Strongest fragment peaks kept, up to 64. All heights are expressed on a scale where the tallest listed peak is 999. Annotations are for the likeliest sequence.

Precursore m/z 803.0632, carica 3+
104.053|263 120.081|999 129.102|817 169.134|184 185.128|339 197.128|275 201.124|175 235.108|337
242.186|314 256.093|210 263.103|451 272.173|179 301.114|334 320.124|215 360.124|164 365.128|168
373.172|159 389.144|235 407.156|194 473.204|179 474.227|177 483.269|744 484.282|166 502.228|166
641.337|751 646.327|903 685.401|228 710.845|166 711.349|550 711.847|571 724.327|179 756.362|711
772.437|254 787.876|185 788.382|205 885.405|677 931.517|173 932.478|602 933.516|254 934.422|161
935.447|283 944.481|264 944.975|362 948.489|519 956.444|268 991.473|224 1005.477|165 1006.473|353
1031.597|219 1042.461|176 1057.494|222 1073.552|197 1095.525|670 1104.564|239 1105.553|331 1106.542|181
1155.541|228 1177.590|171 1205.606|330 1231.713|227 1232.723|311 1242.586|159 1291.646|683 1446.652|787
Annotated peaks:
120.08 → imm. F
235.11 → a2
263.10 → b2
272.17 → y2
320.12 → b3
373.17 → int(DGSL)
389.14 → b4-H2O
407.16 → b4
483.27 → y4
502.23 → b5-H2O
641.34 → y6
756.36 → y7
787.88 → y14++
788.38 → y14++ 13C
885.41 → y8
944.48 → y17++
944.98 → y17++ 13C
956.44 → y9
1057.49 → y10
1446.65 → y13
Suggested sequence: FDGSLTVLKPYETAEDGTPNPR - almost certain
Calculated monoisotopic mass: 2406.1703 Da
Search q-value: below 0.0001
Order taken from the database: F1-D2, T6-L8, P10-E12, G17-T18, P19-N20, P21-R22
Likely interfering peptide: LAMPVYC(+57.02)SPTALQR, charge 2, m/z 803.90; its peaks: b2 185.13, y6 685.40, y7 772.44, y9 1095.53, y11 1291.65

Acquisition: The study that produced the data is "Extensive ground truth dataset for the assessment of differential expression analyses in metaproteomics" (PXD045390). The protein sample was treated with trypsin for digestion. Mass spectrometer Orbitrap Exploris 480, fragmentation HCD.